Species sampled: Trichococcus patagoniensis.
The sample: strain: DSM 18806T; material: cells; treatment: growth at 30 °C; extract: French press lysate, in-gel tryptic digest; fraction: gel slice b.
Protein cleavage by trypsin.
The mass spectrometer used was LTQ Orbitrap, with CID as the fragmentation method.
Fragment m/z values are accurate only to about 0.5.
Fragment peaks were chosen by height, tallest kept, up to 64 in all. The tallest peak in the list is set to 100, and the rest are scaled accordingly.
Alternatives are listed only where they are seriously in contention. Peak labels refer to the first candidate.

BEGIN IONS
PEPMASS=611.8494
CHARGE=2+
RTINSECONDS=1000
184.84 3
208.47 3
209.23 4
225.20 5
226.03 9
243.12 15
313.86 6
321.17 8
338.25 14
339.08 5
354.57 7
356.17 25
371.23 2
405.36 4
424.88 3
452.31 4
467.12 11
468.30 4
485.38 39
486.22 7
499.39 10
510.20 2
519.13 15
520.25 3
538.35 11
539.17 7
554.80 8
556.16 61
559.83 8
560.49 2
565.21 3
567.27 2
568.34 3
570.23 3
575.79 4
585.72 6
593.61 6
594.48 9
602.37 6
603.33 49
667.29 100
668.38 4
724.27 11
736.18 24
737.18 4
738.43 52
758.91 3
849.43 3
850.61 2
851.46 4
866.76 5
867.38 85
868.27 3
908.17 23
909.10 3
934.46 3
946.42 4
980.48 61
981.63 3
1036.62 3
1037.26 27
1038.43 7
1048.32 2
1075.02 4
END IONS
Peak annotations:
499.39  y4
570.23  y5 +A
667.29  y6 +P
738.43  y7 +A
867.38  y8 +E
980.48  y9 +L
554.80  y10(2+) +K
243.12  b2 +NK
356.17  b3 +L
485.38  b4 +E
556.16  b5 +A
724.27  b7 +PA
934.46  b9 +PI
849.43  y8-H2O
225.20  b2-H2O
226.03  b2-NH3
338.25  b3-H2O
467.12  b4-H2O
538.35  b5-H2O
486.22  b4+i
668.38  y6+i
868.27  y8+i
981.63  y9+i
Proposed peptide: NKLEAPAPINR [0.99]
Elemental formula: C53H91N17O16
Theoretical neutral mass: 1221.6830 Da
Intensity explained: 65%
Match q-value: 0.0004
Protein: Glutamine synthetase (C8U37_111101, A0A2T5IJL2)
Protein positions: 360-370
Species: Trichococcus patagoniensis